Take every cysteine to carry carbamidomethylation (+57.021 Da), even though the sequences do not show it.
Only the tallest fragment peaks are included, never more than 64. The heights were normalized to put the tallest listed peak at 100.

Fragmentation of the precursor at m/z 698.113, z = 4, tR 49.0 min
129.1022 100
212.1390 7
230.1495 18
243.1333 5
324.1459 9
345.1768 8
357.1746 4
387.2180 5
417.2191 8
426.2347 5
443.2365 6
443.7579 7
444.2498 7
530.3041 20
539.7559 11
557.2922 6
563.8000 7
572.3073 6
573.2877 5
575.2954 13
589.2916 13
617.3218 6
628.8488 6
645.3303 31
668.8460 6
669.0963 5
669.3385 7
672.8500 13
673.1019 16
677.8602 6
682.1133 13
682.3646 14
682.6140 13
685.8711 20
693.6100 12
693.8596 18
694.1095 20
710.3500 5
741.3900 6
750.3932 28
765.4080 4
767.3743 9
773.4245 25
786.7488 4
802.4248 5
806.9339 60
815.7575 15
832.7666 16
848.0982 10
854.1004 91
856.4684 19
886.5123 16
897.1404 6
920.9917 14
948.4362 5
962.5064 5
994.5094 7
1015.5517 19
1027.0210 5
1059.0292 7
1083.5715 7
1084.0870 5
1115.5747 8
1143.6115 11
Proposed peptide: TKDSKLEM(ox)EVLENLQELKDLNQR
Confidence: very high, 99%
Formula: C117H201N33O43S
Calculated monoisotopic mass: 2788.4277 Da
Share of listed intensity explained: 74%
Observed mass: 2788.423 Da
Ion assignments: 417.2191 is y3; 530.3041 is y4; 645.3303 is y5; 773.4245 is y6; 387.2180 is y6^2; 886.5123 is y7; 443.7579 is y7^2; 1015.5517 is y8; 1143.6115 is y9; 572.3073 is y9^2; 628.8488 is y10^2; 685.8711 is y11^2; 750.3932 is y12^2; 806.9339 is y13^2; 856.4684 is y14^2; 920.9917 is y15^2; 994.5094 is y16^2; 1059.0292 is y17^2; 1115.5747 is y18^2; 786.7488 is y19^3; 815.7575 is y20^3; 854.1004 is y21^3; 672.8500 is y22^4; 230.1495 is b2; 345.1768 is b3; 802.4248 is b7; 539.7559 is b9^2; 589.2916 is b10^2; 710.3500 is b12^2; 767.3743 is b13^2; 563.8000 is y9-17^2; 741.3900 is y12-18^2; 962.5064 is y16-64^2; 1083.5715 is y18-64^2; 212.1390 is b2-18; 682.1133 is parent-64^4; 693.6100 is parent-18^4; 693.8596 is parent-17^4; 243.1333 is internal-LE; 357.1746 is internal-LEN; 673.1019 is y22^4 iso1; 682.3646 is parent-64^4 iso1; 682.6140 is parent-64^4 iso2; 694.1095 is parent-17^4 iso1

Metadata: The specimen is from Homo sapiens. The peptides result from digestion with trypsin. The experiment used HCD for fragmentation.